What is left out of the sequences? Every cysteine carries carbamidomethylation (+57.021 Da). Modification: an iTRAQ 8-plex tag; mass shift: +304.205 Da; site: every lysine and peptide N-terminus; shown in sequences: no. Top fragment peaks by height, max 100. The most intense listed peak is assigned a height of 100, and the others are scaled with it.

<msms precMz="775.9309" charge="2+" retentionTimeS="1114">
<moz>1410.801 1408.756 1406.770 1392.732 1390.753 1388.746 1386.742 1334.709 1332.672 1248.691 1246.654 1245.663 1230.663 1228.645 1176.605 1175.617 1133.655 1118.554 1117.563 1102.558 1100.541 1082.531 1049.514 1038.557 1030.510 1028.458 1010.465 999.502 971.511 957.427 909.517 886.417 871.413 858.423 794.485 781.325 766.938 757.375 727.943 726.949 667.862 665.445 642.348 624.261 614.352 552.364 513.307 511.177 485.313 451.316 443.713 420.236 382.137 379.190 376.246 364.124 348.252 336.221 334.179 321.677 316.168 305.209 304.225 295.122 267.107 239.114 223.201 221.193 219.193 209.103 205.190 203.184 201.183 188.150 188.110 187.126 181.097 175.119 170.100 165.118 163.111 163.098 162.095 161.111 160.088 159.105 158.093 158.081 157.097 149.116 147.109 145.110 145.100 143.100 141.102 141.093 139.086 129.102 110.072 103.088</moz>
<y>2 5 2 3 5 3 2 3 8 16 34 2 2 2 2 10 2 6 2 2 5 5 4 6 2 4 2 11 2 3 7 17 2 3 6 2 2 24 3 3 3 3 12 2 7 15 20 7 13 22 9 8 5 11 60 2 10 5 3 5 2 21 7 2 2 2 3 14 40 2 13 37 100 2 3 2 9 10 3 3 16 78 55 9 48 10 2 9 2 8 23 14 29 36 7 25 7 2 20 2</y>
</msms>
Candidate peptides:
* AHEN[Deamidated]EITK: firm, 99%
Modified residues: deamidation on N4 | Calculated mass: 1549.8561 Da | Matched intensity: 29% | Bond coverage: 7 of 7 | From protein: Decorin (DCN, P07585) | Position in protein: 157-164 | Organism: Homo sapiens | Precursor neutral mass: 1549.847 Da | Order not shown by the fragments: none
Fragment matches:
b(1)	376.246
b(4)	757.375
y(1)	451.316
cleaved tag	305.209
H immonium	110.072
b(2)	513.307
b(5)	886.417
y(2)	552.364
a(2)	485.313
b(3)	642.348
b(6)	999.502
b(4)^2	379.190
y(7)	1175.617
a(1)	348.252
b(5)^2	443.713
a(3)	614.352
internal HEN[Deamidated]E	511.177
y(5)	909.517
y(4)	794.485
y(6)	1038.557
b(7)-18	1082.531
b(7)	1100.541
y(3)	665.445
a(5)	858.423
a(6)	971.511

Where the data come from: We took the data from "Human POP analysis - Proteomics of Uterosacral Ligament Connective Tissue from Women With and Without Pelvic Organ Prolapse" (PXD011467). Source species: Homo sapiens. Recorded for this sample: material: uterosacral ligament connective tissue. The digest was prepared with trypsin. The mass spectrometer used for acquisition was Q Exactive.